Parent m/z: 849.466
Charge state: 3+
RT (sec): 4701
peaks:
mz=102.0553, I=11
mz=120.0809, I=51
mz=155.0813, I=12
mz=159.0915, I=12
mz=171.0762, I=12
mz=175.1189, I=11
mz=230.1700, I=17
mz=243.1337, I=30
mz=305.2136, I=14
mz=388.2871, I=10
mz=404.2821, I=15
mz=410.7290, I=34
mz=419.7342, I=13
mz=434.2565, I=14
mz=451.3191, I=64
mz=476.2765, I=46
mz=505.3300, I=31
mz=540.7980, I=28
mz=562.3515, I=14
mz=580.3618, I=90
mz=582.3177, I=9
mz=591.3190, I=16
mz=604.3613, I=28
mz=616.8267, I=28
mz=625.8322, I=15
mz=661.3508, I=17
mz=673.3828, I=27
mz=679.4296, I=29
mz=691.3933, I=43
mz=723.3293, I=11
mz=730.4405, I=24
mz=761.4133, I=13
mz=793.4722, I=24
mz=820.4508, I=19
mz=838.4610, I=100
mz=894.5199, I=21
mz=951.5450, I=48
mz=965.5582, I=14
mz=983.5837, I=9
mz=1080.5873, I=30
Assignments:
451.3191 y1
580.3618 y2
679.4296 y3
793.4722 y4
894.5199 y5
965.5582 y6
434.2565 b1
604.3613 b3
691.3933 b4
838.4610 b5
951.5450 b6
1080.5873 b7
562.3515 y2-H2O
673.3828 b4-H2O
820.4508 b5-H2O
243.1337 internal-LE
102.0553 E immonium
120.0809 F immonium
305.2136 intact tag
Top hit: (+304.21)-EGLSFLETSALEATNVEK(+304.21)
Confidence: 0.99
Modifications: a TMTpro tag on the N-terminus and a TMTpro tag on K18; Formula: C100[13C]14H186N22[15N]4O38; Theoretical neutral mass: 2545.3772 Da; Share of listed intensity explained: 64%; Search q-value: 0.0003; Residues the ladder does not order: G2-L3, T8-E12

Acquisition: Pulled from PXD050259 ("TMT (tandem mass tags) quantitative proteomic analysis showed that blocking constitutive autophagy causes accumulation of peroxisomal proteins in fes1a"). The biological material was derived from Arabidopsis thaliana. Recorded for this sample: material: seedlings; medium: MS solid medium. The protease here was trypsin. Instrument: Q Exactive HF; fragmentation: HCD.